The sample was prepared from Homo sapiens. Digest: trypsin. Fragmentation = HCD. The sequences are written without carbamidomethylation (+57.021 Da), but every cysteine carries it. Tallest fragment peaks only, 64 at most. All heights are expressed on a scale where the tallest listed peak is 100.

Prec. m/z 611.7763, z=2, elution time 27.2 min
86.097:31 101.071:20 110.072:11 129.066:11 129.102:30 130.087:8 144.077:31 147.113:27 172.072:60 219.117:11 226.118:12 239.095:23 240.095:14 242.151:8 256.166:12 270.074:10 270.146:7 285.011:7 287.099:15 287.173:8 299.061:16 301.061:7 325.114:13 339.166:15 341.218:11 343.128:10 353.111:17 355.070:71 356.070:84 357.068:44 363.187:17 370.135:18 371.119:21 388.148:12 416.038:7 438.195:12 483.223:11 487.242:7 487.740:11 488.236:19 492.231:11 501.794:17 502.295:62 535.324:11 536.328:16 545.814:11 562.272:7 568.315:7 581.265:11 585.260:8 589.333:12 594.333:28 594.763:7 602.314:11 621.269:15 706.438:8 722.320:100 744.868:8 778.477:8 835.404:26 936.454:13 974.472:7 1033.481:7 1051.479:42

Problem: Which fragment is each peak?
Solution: [(722.32, "y6"), (172.07, "b1"), (1051.48, "y9"), (86.10, "imm L/I"), (144.08, "a1"), (129.10, "y1-H2O"), (147.11, "y1"), (835.40, "y7"), (371.12, "b3-NH3"), (101.07, "imm Q"), (370.14, "b3-H2O"), (363.19, "y3"), (621.27, "y5"), (287.10, "b2"), (936.45, "y8"), (388.15, "b3"), (483.22, "b4-H2O"), (492.23, "y4"), (270.07, "b2-NH3"), (130.09, "y1-NH3")]

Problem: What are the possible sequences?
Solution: [+43.0058]-QDTITEESEK
Match probability: 0.99
Not ruled out: none